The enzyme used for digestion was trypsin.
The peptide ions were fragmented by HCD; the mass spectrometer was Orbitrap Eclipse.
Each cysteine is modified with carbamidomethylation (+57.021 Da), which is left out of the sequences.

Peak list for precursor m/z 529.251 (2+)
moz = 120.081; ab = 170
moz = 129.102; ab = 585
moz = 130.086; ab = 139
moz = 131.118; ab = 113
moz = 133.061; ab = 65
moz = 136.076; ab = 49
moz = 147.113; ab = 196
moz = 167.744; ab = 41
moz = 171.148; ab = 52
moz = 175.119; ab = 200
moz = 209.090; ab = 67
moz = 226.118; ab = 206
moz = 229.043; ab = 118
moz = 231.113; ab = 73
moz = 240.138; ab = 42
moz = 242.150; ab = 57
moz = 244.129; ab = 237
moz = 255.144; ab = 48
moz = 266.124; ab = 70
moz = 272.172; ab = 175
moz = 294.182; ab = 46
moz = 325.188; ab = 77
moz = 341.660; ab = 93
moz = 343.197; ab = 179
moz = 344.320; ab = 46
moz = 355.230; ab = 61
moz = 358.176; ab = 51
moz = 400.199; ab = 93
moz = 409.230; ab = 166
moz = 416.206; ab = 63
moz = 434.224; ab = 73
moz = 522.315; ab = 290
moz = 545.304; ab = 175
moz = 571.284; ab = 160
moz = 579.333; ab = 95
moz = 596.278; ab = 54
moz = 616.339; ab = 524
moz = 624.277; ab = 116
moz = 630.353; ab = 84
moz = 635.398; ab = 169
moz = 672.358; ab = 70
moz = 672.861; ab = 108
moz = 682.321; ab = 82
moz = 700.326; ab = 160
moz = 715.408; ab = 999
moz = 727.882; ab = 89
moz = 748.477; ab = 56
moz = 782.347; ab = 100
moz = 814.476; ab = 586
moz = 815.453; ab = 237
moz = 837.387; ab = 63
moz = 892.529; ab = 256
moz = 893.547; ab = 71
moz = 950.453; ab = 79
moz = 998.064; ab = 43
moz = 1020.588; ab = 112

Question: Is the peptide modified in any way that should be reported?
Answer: Yes. Mods: cyclisation to pyroglutamate on the N-terminus.

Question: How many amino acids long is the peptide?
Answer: 9 amino acid residues.

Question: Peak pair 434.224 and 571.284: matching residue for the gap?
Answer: Observed 137.060, residue mass 137.059, matched to histidine (H).

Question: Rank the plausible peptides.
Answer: [-17.0265]-QFVEHASEK, confident

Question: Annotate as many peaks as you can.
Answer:
ion	m/z
y1+	147.113
y4+	434.224
y5+	571.284
y6+	700.326
y7++	400.199
b3+	358.176
b5+	624.277
b7+	782.347
y1-H2O+	129.102
y1-NH3+	130.086
y6-H2O+	682.321
y6-H2O++	341.660
a2+	231.113
F immonium	120.081
Likely interfering peptide: LQGEHQGSLIIHPR [z=3] - y1+ 175.119, b2+ 242.150, y2+ 272.172, y3+ 409.230, y4+ 522.315, y5+ 635.398, b8+ 837.387, y9+ 1020.588